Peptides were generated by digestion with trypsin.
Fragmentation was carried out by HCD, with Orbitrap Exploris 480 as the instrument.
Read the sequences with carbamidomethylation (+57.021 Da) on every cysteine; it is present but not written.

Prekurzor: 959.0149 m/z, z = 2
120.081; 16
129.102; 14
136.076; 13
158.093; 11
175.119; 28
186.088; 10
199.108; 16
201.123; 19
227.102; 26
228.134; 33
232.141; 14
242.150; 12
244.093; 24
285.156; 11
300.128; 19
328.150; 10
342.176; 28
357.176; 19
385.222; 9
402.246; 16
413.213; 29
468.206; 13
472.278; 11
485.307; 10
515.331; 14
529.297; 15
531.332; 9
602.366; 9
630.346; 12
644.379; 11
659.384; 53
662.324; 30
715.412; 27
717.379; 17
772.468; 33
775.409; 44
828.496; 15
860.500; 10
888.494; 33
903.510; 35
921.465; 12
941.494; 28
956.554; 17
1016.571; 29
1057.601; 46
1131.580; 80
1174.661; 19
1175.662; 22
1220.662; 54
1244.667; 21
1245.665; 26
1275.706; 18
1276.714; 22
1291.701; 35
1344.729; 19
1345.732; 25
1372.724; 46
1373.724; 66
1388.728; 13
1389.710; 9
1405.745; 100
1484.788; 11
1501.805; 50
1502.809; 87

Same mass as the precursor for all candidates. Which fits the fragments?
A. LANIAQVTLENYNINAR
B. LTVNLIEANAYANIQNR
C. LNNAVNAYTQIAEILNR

Choice C, LNNAVNAYTQIAEILNR. Matching the b and y ions to the spectrum gives 1 for A, 1 for B and 15 for C.

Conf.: almost certain
What each peak is:
136.076  Imm-Y
158.093  y1-NH3+
175.119  y1+
228.134  b2+
285.156  internal-NAV
342.176  b3+
385.222  y3-NH3+
402.246  y3+
413.213  b4+
515.331  y4+
529.297  y9++
644.379  y5+
715.412  y6+
828.496  y7+
956.554  y8+
1057.601  y9+
1220.662  y10+
1291.701  y11+
1388.728  y12-NH3+
1405.745  y12+